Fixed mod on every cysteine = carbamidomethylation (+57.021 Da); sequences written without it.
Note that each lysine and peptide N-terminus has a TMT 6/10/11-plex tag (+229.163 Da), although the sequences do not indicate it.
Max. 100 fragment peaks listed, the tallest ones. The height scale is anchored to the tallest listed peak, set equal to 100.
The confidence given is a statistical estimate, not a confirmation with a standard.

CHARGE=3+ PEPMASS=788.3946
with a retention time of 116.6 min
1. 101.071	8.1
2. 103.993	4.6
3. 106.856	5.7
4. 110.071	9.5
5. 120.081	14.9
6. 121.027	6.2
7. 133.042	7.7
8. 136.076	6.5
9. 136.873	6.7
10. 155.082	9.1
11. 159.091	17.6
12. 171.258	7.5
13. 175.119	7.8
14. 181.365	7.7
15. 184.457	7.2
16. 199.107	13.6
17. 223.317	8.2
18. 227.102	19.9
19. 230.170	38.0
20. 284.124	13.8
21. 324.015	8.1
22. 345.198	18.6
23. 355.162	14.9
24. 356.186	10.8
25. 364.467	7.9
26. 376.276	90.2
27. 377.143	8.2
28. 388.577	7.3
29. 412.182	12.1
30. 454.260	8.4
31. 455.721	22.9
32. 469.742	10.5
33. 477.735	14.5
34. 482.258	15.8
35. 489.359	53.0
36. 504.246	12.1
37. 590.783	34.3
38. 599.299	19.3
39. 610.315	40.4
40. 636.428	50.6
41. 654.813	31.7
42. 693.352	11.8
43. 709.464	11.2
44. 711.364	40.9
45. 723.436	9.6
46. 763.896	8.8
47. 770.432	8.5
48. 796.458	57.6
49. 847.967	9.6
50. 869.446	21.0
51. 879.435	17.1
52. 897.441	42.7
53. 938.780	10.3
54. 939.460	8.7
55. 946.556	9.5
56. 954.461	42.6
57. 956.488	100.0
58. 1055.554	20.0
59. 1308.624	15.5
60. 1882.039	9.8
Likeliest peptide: DHQTWGPEQVCCFLK (99%)
Elemental formula: C99[13C]8H161N25[15N]2O29S2
Monoisotopic mass: 2362.1604 Da
Intensity explained: 79%
Protein's organism: Felis catus
Observed mass: 2362.162 Da
Identified fragments:
imm Q 101.071
imm H 110.071
imm F 120.081
imm C(cam) 133.042
int(GP) 155.082
imm W 159.091
int(PE-28) 199.107
int(PE) 227.102
intact tag 230.170
int(GPE) 284.124
b1 345.198
int(PEQ) 355.162
b4^2 356.186
y1 376.276
int(GPEQ) 412.182
a2 454.260
b6^2 477.735
b2 482.258
y2 489.359
b8^2 590.783
b3 610.315
y3 636.428
b9^2 654.813
b4-18 693.352
b4 711.364
y4 796.458
a5 869.446
b5-18 879.435
b5 897.441
y5-17 939.460
b6 954.461
y5 956.488
y6 1055.554
b9 1308.624

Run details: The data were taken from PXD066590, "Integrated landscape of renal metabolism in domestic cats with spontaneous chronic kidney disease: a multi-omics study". Species of origin: Felis catus. Sample conditions: material: kidney medulla. The proteins were cleaved with trypsin. For these measurements the instrument was Orbitrap Fusion Lumos.